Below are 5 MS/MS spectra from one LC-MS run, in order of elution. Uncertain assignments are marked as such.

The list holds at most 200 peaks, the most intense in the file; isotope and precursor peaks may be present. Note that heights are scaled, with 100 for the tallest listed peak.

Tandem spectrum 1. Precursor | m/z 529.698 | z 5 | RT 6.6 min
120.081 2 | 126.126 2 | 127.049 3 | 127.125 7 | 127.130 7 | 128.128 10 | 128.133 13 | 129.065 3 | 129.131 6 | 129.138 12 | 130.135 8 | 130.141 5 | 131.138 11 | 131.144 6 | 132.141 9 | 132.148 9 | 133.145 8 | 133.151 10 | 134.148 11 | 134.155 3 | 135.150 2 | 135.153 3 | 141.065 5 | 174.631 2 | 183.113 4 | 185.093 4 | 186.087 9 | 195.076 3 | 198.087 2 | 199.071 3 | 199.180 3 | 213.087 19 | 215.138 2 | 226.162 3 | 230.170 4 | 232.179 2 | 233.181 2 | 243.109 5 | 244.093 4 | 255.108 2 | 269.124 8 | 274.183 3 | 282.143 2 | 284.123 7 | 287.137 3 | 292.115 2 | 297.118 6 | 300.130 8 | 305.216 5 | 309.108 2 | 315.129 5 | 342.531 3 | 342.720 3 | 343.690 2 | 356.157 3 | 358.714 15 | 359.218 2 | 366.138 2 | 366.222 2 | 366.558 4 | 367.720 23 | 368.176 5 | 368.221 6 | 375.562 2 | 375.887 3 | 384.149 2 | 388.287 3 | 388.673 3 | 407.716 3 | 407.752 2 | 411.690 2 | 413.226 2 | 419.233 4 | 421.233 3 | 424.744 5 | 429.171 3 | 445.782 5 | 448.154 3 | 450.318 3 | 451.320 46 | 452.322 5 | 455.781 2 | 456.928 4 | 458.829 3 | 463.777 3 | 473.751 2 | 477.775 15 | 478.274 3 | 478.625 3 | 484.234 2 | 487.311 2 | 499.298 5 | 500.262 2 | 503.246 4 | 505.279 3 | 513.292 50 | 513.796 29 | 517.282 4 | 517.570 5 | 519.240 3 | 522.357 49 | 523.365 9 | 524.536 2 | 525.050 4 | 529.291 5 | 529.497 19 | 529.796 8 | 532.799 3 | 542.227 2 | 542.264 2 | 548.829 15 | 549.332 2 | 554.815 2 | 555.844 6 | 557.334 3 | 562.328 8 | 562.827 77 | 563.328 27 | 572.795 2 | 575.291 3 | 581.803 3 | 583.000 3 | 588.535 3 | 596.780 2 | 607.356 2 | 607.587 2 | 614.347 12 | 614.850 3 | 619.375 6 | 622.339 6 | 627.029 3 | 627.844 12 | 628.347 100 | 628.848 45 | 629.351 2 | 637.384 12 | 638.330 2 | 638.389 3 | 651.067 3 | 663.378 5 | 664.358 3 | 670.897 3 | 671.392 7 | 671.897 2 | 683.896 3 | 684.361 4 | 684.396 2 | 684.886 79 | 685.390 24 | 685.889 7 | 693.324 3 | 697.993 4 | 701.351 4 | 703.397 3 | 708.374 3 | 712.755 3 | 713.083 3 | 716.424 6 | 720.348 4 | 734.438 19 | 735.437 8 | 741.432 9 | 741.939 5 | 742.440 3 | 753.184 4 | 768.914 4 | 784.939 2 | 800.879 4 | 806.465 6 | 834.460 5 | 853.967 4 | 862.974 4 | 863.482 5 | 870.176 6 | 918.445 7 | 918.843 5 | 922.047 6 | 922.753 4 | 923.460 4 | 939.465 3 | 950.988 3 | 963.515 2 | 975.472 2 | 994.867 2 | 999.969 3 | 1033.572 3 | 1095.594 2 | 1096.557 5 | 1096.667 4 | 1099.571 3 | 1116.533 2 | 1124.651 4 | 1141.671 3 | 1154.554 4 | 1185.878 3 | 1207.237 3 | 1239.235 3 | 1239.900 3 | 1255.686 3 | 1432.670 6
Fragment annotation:
126.13  reporter
127.13  reporter
127.13  reporter
128.13  reporter
128.13  reporter
129.07  int GA
129.13  reporter
129.14  reporter
130.14  reporter
130.14  reporter
131.14  reporter
131.14  reporter
132.14  reporter
132.15  reporter
133.15  reporter
133.15  reporter
134.15  reporter
134.16  reporter
135.15  reporter
135.15  reporter
185.09  int PD-CO
186.09  int AN
213.09  int PD
226.16  y1++
243.11  int GAN
244.09  int EGG
284.12  int PDA
300.13  int GGAN
305.22  tag ion
315.13  int EGGA
342.53  b6+++
358.71  y4-H2O++
359.22  y4-H2O++ isotope
367.72  y4++
368.22  y4++ isotope
419.23  b8+++
421.23  b4++
424.74  y5++
451.32  y1+
452.32  y1+ isotope
456.93  b9+++
477.78  b5++
478.27  b5++ isotope
513.29  b6++
513.80  b6++ isotope
517.28  y8++
522.36  y2+
523.37  y2+ isotope
529.50  precursor^5
562.83  b7++
563.33  b7++ isotope
572.80  y9-H2O++
581.80  y9++
619.38  y3-H2O+
628.35  b8++
628.85  b8++ isotope
629.35  b8++ 2nd isotope
637.38  y3+
638.39  y3+ isotope
684.89  b9++
685.39  b9++ isotope
685.89  b9++ 2nd isotope
716.42  y4-H2O+
734.44  y4+
735.44  y4+ isotope
741.43  b10++
741.94  b10++ isotope
742.44  b10++ 2nd isotope
834.46  b12++
853.97  b13-H2O++
862.97  b13++
863.48  b13++ isotope
1124.65  b7+
1255.69  b8+
Proposed peptide: (tmtpro)-NRHEIAVMLLEGGANPDAK(tmtpro) selected as M+1
Reliability: 0.99
Other possibilities: nothing close
Elemental formula: C102[13C]14H193N29[15N]4O34S; Matched intensity: 68%; Species: Homo sapiens; Order taken from the database: N1-E4

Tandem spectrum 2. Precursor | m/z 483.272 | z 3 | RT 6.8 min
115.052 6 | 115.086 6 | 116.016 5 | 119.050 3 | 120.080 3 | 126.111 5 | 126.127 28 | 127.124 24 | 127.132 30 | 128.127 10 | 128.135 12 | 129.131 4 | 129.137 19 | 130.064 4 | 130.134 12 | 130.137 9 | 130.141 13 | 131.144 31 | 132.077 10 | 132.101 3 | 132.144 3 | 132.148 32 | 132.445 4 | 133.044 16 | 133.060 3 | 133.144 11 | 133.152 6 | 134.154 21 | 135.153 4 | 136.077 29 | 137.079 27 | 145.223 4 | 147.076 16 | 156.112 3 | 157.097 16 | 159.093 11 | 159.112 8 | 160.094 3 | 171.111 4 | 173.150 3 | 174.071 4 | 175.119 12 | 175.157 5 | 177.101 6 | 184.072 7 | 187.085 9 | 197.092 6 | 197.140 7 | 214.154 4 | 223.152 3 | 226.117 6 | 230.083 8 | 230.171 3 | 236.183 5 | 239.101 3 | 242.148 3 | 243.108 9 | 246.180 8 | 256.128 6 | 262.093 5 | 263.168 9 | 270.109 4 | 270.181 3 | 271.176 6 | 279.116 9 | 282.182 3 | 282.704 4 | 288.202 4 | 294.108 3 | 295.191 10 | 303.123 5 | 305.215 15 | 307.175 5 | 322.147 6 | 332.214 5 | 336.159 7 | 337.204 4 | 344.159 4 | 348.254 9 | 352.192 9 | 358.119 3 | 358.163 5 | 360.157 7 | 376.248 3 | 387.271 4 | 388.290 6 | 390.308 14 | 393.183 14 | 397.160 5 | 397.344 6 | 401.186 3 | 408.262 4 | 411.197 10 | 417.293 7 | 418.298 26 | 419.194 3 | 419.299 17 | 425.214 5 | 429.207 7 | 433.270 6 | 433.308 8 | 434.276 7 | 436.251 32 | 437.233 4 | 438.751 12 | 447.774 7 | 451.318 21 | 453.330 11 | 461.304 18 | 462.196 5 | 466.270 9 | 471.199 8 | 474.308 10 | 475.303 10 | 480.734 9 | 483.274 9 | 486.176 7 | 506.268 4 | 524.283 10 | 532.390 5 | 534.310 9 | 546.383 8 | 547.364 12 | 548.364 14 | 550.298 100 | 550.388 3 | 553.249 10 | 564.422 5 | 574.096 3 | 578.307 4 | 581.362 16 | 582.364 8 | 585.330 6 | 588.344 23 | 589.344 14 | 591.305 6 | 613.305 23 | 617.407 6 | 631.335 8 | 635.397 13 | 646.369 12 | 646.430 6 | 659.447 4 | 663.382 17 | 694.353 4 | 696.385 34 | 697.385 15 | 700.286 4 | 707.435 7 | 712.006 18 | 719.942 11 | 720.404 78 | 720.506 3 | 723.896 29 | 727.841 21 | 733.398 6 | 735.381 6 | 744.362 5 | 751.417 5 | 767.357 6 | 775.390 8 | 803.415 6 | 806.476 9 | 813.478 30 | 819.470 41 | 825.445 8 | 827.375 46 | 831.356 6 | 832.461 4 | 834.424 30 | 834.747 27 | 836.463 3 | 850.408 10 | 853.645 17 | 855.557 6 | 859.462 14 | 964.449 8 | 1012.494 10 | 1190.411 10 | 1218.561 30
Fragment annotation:
126.13  reporter
127.12  reporter
127.13  reporter
128.13  reporter
128.14  reporter
129.13  reporter
129.14  reporter
130.13  reporter
130.14  reporter
130.14  reporter
131.14  reporter
132.14  reporter
132.15  reporter
133.14  reporter
133.15  reporter
134.15  reporter
135.15  reporter
136.08  Y immonium
175.12  y1+
271.18  y2-NH3+
288.20  y2+
305.22  tag ion
387.27  y3+
390.31  a1+
418.30  b1+
425.21  y7-NH3++
474.31  y4+
581.36  b2+
582.36  b2+ isotope
588.34  y5+
589.34  y5+ isotope
696.39  b3+
697.39  b3+ isotope
723.90  precursor++
733.40  y6-H2O+
751.42  y6+
859.46  b4+
1012.49  y8-NH3+
Proposed peptide: (tmtpro)-IYDYNSVIR selected as M+1
Reliability: 0.55
Other possibilities: nothing close

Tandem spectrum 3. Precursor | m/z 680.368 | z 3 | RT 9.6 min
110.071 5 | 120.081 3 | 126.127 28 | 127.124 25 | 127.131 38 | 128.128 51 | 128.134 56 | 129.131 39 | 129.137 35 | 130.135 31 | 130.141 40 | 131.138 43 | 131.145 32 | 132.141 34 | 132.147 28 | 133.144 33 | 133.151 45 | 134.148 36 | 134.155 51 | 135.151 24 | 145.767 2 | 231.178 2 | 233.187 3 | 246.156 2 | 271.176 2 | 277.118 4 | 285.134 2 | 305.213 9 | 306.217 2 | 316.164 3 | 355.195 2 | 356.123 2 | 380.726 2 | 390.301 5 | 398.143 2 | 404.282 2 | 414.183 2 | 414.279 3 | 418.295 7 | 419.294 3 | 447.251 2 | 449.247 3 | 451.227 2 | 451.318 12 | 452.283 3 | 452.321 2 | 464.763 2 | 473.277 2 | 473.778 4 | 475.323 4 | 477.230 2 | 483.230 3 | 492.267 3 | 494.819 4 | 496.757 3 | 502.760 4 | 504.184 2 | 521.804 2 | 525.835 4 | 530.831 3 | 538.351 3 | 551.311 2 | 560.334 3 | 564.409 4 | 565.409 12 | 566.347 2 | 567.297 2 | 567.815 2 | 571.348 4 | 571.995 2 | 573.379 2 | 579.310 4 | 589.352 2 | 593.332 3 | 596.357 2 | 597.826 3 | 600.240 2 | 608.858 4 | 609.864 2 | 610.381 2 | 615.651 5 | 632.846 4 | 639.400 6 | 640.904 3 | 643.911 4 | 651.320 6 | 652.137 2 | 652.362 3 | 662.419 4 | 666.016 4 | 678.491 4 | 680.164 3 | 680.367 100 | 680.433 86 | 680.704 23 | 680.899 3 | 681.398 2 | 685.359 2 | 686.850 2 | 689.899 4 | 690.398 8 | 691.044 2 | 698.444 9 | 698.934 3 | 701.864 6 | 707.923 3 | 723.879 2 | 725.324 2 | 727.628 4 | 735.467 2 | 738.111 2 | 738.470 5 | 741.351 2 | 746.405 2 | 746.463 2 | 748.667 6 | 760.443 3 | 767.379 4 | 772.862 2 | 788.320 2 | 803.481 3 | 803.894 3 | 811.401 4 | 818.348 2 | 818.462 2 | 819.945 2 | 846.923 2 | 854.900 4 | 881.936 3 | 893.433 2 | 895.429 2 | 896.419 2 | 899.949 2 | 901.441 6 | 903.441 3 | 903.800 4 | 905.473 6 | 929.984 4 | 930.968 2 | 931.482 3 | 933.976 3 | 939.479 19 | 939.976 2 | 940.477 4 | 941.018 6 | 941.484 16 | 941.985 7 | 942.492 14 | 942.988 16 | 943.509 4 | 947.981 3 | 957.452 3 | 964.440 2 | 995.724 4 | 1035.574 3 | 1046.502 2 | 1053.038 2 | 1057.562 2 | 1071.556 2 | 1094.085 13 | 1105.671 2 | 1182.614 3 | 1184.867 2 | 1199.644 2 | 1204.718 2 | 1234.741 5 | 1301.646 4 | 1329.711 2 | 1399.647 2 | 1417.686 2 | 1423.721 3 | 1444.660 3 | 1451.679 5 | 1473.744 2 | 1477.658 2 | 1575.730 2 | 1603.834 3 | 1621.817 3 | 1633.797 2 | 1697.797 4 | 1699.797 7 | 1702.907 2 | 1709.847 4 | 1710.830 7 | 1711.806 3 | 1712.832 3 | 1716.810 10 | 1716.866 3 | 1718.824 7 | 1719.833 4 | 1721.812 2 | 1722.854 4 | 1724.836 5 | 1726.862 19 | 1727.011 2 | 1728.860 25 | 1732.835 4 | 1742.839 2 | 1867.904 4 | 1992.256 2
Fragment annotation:
120.08  F immonium
126.13  reporter
127.12  reporter
127.13  reporter
128.13  reporter
128.13  reporter
129.13  reporter
129.14  reporter
130.14  reporter
130.14  reporter
131.14  reporter
131.15  reporter
132.14  reporter
132.15  reporter
133.14  reporter
133.15  reporter
134.15  reporter
134.16  reporter
135.15  reporter
305.21  tag ion
306.22  tag ion isotope
390.30  a1+
418.30  b1+
419.29  b1+ isotope
451.32  y1+
452.32  y1+ isotope
475.32  b2+
502.76  y6++
538.35  y2+
639.40  y3+
680.37  precursor+++
680.70  precursor+++ isotope
735.47  b4+
738.47  y4+
811.40  y12++
1035.57  b7+
1301.65  b9+
1451.68  y10+
1621.82  y12+
Proposed peptide: (tmtpro)-IGIFGQDEDVTSK(tmtpro), carrying a sodium ion in place of a proton (+21.982 Da) at an undetermined site
Reliability: 0.40
Other possibilities: nothing close

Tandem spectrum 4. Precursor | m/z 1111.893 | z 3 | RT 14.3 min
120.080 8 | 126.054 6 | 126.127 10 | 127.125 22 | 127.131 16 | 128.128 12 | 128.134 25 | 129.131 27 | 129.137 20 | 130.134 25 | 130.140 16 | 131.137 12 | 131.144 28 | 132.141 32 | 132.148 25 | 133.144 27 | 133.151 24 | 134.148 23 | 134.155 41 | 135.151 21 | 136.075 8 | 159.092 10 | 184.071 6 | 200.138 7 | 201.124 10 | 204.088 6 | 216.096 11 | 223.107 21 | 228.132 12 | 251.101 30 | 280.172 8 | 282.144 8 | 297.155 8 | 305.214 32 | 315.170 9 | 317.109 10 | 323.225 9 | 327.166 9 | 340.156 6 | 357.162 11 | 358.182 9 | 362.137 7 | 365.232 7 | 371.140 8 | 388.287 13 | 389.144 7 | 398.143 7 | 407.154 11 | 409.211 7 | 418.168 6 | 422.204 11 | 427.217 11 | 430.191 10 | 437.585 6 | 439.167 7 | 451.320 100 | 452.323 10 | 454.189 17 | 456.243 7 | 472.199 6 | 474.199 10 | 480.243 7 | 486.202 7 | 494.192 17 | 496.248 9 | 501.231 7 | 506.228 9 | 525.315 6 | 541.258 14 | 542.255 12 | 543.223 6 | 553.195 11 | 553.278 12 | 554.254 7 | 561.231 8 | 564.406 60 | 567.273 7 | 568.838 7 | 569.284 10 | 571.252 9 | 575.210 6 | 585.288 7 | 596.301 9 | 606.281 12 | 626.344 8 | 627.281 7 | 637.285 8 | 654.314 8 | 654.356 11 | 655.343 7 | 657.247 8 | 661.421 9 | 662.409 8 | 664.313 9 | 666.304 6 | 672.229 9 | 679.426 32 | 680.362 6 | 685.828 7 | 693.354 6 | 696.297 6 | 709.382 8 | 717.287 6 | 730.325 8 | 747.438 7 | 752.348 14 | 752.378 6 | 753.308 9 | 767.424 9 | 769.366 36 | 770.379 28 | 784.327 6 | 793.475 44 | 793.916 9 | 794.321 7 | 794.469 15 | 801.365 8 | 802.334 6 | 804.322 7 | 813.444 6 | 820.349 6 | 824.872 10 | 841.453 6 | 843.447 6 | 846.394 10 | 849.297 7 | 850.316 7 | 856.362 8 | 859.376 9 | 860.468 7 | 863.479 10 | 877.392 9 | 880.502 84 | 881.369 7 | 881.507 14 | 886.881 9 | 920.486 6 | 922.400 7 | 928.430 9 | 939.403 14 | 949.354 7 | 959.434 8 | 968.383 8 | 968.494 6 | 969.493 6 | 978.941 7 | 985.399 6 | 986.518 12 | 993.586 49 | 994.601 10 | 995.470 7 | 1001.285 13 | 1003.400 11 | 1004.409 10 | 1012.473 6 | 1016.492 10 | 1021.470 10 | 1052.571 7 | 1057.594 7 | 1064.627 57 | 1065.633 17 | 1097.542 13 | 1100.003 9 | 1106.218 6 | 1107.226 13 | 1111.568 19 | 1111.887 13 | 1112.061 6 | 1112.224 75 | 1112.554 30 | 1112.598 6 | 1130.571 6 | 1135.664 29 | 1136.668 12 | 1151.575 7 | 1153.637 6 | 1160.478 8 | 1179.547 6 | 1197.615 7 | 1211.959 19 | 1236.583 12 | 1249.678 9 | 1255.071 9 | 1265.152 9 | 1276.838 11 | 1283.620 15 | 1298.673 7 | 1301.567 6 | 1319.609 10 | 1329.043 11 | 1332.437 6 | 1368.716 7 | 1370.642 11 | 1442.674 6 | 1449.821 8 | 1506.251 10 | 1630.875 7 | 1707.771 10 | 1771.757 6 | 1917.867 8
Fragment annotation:
126.13  reporter
127.13  reporter
127.13  reporter
128.13  reporter
128.13  reporter
129.13  reporter
129.14  reporter
130.13  reporter
130.14  reporter
131.14  reporter
131.14  reporter
132.14  reporter
132.15  reporter
133.14  reporter
133.15  reporter
134.15  reporter
134.16  reporter
135.15  reporter
136.08  Y immonium
200.14  int NL-CO
201.12  int SL
216.10  int SQ
223.11  a2+
228.13  int NL
251.10  b2+
305.21  tag ion
317.11  int SND
358.18  int LM(ox)P
407.15  b4-H2O+
427.22  int PSLE
430.19  int ISND
451.32  y1+
452.32  y1+ isotope
456.24  int NLDL
494.19  b5-H2O+
541.26  int PSLEN
564.41  y2+
661.42  y3-H2O+
662.41  y3-NH3+
679.43  y3+
793.48  y4+
856.36  b9+
863.48  y5-NH3+
880.50  y5+
881.51  y5+ isotope
939.40  b10-CH4SO+
985.40  b10-H2O+
993.59  y6+
1003.40  b10+
1004.41  b10+ isotope
1064.63  y7+
1065.63  y7+ isotope
1106.22  precursor-NH3+++
1111.89  precursor+++
1135.66  y8+
1136.67  y8+ isotope
1449.82  y11+
1707.77  b17-CH4SO+
1771.76  b17+
Proposed peptide: SYSSSSGSLM(ox)PSLENLDLSQVAAISNDLK(tmtpro)
Reliability: 0.90
Other possibilities: nothing close
Elemental formula: C135[13C]7H234N34[15N]2O53S; Matched intensity: 49%; Species: Homo sapiens; Order taken from the database: S1-Y2, S3-L9, P11-D17, S19-V21

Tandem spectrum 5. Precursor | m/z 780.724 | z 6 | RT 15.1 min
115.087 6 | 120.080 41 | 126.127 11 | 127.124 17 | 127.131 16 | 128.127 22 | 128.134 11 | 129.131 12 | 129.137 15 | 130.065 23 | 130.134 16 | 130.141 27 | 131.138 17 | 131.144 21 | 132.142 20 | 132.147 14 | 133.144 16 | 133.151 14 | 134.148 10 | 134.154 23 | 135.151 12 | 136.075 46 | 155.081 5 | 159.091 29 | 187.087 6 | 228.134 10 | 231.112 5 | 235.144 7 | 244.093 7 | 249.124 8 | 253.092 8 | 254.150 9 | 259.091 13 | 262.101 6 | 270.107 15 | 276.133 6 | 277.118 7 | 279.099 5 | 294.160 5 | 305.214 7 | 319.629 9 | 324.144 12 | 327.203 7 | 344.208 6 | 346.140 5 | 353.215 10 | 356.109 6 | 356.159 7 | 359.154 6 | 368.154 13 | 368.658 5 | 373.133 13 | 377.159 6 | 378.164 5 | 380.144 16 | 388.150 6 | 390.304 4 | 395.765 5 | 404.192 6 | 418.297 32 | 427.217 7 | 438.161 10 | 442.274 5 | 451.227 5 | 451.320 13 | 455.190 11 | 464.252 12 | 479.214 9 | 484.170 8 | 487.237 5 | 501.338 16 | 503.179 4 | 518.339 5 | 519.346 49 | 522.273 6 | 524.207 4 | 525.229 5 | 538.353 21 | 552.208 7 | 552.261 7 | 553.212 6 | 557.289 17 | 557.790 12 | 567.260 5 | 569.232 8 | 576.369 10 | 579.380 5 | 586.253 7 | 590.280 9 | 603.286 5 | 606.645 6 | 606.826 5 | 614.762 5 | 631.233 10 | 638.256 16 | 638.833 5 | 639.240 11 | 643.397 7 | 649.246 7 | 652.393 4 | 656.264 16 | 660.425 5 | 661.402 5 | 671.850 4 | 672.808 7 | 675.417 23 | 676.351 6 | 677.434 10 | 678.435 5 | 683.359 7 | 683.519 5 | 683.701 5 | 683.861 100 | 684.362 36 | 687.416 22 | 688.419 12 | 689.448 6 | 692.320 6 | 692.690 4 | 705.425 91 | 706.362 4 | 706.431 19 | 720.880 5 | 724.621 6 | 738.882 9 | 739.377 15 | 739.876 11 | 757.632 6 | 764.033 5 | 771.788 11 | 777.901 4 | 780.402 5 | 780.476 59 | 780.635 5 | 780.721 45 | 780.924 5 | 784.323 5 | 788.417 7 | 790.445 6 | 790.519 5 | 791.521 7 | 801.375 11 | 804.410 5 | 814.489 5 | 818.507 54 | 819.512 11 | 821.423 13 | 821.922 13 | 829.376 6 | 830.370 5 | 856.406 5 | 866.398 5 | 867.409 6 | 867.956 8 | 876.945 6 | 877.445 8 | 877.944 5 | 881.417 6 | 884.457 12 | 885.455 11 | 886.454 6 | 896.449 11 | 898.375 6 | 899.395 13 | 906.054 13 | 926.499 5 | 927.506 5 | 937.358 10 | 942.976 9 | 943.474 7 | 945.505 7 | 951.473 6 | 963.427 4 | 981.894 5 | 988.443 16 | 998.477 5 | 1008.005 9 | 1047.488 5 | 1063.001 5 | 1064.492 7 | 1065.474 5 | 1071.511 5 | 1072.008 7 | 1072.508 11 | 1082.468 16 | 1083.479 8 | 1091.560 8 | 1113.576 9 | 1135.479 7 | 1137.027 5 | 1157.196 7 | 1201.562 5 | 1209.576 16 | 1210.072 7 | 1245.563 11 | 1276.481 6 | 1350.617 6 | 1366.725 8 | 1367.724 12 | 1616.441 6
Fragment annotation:
120.08  F immonium
126.13  reporter
127.12  reporter
127.13  reporter
128.13  reporter
128.13  reporter
129.13  reporter
129.14  reporter
130.13  reporter
130.14  reporter
131.14  reporter
131.14  reporter
132.14  reporter
132.15  reporter
133.14  reporter
133.15  reporter
134.15  reporter
134.15  reporter
135.15  reporter
136.08  Y immonium
155.08  int PG
159.09  W immonium
228.13  int VQ
244.09  int DQ
249.12  int FE-CO
253.09  int HD
254.15  int PGV
259.09  int EE
270.11  int PGD
276.13  int QF
277.12  int FE
279.10  int DY
305.21  tag ion
324.14  int WH
327.20  int VVQ
373.13  int EDQ
378.16  int DYV
380.14  int TDY
390.30  a1+
404.19  int QFQ
418.30  b1+
427.22  int PITD
451.32  y1+
455.19  int PGDAN
464.25  y5++
479.21  int TDYV
501.34  b2-H2O+
519.35  b2+
538.35  y2+
557.29  y6++
557.79  y6++ isotope
569.23  int PGDANN
590.28  int PITDY
606.83  y7++
675.42  y3+
677.43  a3+
678.44  a3+ isotope
683.86  y9++
684.36  y9++ isotope
687.42  b3-H2O+
688.42  b3-H2O+ isotope
692.32  int PGVWHD
705.43  b3+
706.43  b3+ isotope
738.88  y10-H2O++
739.38  y10-NH3++
739.88  y10-NH3++ isotope
764.03  y16+++
790.45  y4+
790.52  a4+
791.52  a4+ isotope
818.51  b4+
819.51  b4+ isotope
821.42  y11++
821.92  y11++ isotope
876.95  y12-NH3++
877.45  y12-NH3++ isotope
877.94  y12-NH3++ 2nd isotope
942.98  y13++
943.47  y13++ isotope
998.48  y14-H2O++
1063.00  y15-H2O++
1113.58  y6+
1137.03  y16-NH3++
1209.58  y17++
1210.07  y17++ isotope
1366.73  y9+
1367.72  y9+ isotope
Proposed peptide: (tmtpro)-LTWIPGDANNSPITDYVVQFEEDQFQPGVWHDHSK(tmtpro) selected as M+1
Reliability: 0.85
Other possibilities: nothing close
Elemental formula: C201[13C]14H311N49[15N]4O64; Matched intensity: 61%; Species: Homo sapiens; Order taken from the database: P5-V18, F20-E22, D23-Q24, F25-Q26, P27-G28

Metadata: The sample was taken from Homo sapiens. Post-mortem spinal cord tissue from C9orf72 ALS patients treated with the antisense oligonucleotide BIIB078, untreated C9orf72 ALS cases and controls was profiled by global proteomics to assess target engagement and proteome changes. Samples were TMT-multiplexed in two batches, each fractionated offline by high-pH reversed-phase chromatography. Conditions of this sample: run type: fraction series; material: spinal cord tissue; extract: high-pH reversed-phase peptide fraction; fraction: 87. Proteins were subjected to digestion with trypsin. Fragment spectra were generated by HCD and measured on Orbitrap Astral.